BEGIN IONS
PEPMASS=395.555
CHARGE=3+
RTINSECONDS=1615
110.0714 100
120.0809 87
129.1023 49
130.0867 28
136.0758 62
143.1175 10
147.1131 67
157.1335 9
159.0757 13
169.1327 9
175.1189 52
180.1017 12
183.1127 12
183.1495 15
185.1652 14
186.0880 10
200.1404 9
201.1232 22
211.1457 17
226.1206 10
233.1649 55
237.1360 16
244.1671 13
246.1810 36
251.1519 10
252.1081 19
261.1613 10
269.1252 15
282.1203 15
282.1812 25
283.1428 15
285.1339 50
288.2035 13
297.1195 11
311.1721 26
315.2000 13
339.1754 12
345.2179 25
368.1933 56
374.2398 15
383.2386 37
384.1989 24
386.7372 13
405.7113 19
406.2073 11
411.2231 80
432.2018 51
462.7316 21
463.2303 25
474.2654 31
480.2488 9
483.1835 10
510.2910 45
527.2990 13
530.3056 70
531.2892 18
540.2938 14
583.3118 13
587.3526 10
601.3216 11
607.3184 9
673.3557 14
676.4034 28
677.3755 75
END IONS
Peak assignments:
y1 147.1131
y3 374.2398
y4^2+ 244.1671
b2 201.1232
b6 583.3118
y1-H2O 129.1023
y1-NH3 130.0867
b2-H2O 183.1127
Sequences that fit:
* ISGPDLDLNLK: 0.90
PTMs: none
Molecular formula: C52H89N13O18
Intensity explained: 13%
Backbone bonds with an ion: 5 of 10
Protein: AHNAK nucleoprotein (AHNAK, A0A3Q1NE82)
Taxon: Bos taurus

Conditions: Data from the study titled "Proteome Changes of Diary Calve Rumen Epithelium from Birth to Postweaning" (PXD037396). Taxonomy: Bos taurus. The study follows how the rumen epithelium of dairy calves changes in protein make-up from birth to after weaning. Male Holstein calves were sampled at day 0, 30, 60 and 90 of age, five per age. Their rumen epithelium was profiled by label-free shotgun proteomics. Proteins were digested with trypsin. Spectra were acquired by HCD fragmentation; the instrument was Q Exactive HF.